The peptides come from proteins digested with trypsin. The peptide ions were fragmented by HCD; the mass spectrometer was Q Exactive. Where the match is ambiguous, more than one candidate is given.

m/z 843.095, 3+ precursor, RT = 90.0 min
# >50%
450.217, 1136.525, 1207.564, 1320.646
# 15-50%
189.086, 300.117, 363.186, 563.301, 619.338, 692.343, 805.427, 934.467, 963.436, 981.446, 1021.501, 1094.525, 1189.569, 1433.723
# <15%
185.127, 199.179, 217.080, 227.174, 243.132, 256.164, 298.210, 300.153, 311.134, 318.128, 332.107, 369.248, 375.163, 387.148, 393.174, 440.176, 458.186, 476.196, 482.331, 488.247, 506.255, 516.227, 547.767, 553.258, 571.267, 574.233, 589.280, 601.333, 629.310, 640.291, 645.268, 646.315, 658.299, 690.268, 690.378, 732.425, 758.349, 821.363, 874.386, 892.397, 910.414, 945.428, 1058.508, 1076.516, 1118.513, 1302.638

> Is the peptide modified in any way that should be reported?
None to report.

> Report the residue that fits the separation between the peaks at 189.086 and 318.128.
A gap of 129.042 fits glutamate (E), residue mass 129.043.

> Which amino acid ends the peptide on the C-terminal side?
Lysine [K].

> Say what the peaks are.
185.127: internal AL, 189.086: b2, 199.179: internal LI-CO, 217.080: internal ES, 227.174: internal LI, 243.132: internal EI, 256.164: internal AAL, 298.210: internal ALI, 300.117: b3-H2O, 300.153: internal LAD, 318.128: b3, 332.107: internal DSE, 363.186: y3, 369.248: internal AALI, 387.148: b4-H2O, 393.174: internal SYAA, 450.217: y4, 458.186: b5-H2O, 476.196: b5, 563.301: y5, 571.267: b6-H2O, 589.280: b6, 658.299: b7-H2O, 692.343: y6, 805.427: y7, 821.363: b8-H2O, 892.397: b9-H2O, 910.414: b9, 934.467: y8, 963.436: b10-H2O, 981.446: b10, 1021.501: y9, 1076.516: b11-H2O, 1094.525: b11, 1118.513: y10-H2O, 1136.525: y10, 1207.564: y11, 1302.638: y12-H2O, 1320.646: y12, 1433.723: y13

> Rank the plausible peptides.
STESALSYAALILADSEIEISSEK - secure

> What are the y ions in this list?
y3, y4, y5, y6, y7, y8, y9, y10, y11, y12 and y13.